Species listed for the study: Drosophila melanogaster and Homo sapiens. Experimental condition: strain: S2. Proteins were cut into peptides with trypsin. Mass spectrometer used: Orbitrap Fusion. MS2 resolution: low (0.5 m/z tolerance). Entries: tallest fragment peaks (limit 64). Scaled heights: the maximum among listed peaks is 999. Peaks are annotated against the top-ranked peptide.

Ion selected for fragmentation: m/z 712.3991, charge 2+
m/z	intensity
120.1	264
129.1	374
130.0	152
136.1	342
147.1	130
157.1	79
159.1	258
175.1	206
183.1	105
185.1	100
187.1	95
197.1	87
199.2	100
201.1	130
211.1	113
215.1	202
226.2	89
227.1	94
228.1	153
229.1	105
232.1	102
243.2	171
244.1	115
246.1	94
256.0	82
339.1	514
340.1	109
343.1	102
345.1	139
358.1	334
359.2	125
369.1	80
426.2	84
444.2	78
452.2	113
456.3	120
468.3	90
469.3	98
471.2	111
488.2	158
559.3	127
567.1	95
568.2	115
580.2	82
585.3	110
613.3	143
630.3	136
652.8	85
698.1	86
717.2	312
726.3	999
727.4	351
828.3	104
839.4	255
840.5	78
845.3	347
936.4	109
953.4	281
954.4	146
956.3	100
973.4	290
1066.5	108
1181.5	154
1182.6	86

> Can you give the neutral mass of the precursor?
Using (m/z − 1.00728) × 2, the mass is 1422.784 Da.

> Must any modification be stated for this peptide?
Nope.

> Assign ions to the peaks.
726.3	y7+
727.4	y7+ iso1
358.1	b3+
953.4	y9+
839.4	y8+
175.1	y1+
215.1	a2+ or y2-NH3+
243.2	b2+
1181.5	y11+
954.4	y9+ iso1
345.1	y3+
568.2	b5-NH3+
471.2	b4+
585.3	b5+
1066.5	y10+
232.1	y2+
567.1	b5-H2O+
1182.6	y11+ iso1
426.2	y4-H2O+
157.1	y1-H2O+
840.5	y8+ iso1
444.2	y4+

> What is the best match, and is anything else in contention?
IEDLNLPNAVIGR, probability 0.99